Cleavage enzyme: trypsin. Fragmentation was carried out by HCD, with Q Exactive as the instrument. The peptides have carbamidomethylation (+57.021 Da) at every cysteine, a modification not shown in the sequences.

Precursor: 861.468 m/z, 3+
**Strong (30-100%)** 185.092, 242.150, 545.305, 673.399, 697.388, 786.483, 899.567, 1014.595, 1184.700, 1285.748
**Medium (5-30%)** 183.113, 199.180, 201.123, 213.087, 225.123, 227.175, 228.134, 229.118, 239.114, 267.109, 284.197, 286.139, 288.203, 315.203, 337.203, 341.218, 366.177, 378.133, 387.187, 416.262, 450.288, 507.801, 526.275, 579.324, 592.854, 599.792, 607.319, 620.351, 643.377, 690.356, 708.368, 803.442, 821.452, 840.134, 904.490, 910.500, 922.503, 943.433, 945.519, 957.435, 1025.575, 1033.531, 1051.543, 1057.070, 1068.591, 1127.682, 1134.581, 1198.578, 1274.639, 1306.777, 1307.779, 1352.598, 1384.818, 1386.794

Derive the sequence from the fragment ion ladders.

In neutral form, the 3+ precursor at m/z 861.468 has a mass of 2581.382 Da.

y series read C-terminus first; origin at water plus a proton (19.018):
y2 288.203: +269.185 = a gap, perhaps L/I + R
y3 416.262: +128.059 = Q
y4 545.305: +129.043 = E
y5 673.399: +128.094 = K
y6 786.483: +113.084 = L/I
y7 899.567: +113.084 = L/I
y8 1014.595: +115.028 = D
y9 1127.682: +113.087 = L/I
y10 1184.700: +57.018 = G
y11 1285.748: +101.048 = T
y12 1384.818: +99.070 = V
From the final y ion to the full peptide (MH+): 1197.57 = residues left unassigned

b series, reading in from the N-terminus, initial value a proton (1.007):
b2 242.150: +241.143 = a gap, perhaps L/I + Q
b3 341.218: +99.068 = V
b5 607.319: +266.101 = a gap, perhaps E + H
b6 708.368: +101.049 = T
b7 821.452: +113.084 = L/I
b8 922.503: +101.051 = T
b9 1051.543: +129.040 = E
b10 1198.578: +147.035 = M(+15.99)

From these steps alone: [241.143 Da]V[266.101 Da]TLTEM[Oxidation]VTGLDLLKEQ[269.185 Da]. Each L may be isoleucine.

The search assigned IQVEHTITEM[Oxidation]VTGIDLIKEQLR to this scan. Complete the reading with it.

IQ weighs 241.143, for the gap of 241.143.
EH weighs 266.102, for the gap of 266.101.
LR weighs 269.185, for the gap of 269.185.
The peptide's calculated mass is 2581.379 Da.

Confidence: very high
Assigned peaks:
183.113  int VT-H2O
199.180  int LI-CO
201.123  int VT
225.123  b2-NH3
227.175  int LI
228.134  int QV
229.118  int VE
239.114  int HT
242.150  b2
267.109  int EH
286.139  int GID
288.203  y2
337.203  y5^2
341.218  b3
366.177  int VEH
378.133  int TEM[Oxidation]
387.187  int TGID
416.262  y3
450.288  y7^2
507.801  y8^2
526.275  b9^2
545.305  y4
579.324  a5
592.854  y10^2
599.792  b10^2
607.319  b5
643.377  y11^2
673.399  y5
690.356  b6-H2O
708.368  b6
786.483  y6
803.442  b7-H2O
821.452  b7
840.134  parent-CH4SO^3
899.567  y7
904.490  b8-H2O
922.503  b8
1014.595  y8
1033.531  b9-H2O
1051.543  b9
1057.070  y18^2
1127.682  y9
1134.581  b10-CH4SO
1184.700  y10
1198.578  b10
1285.748  y11
1384.818  y12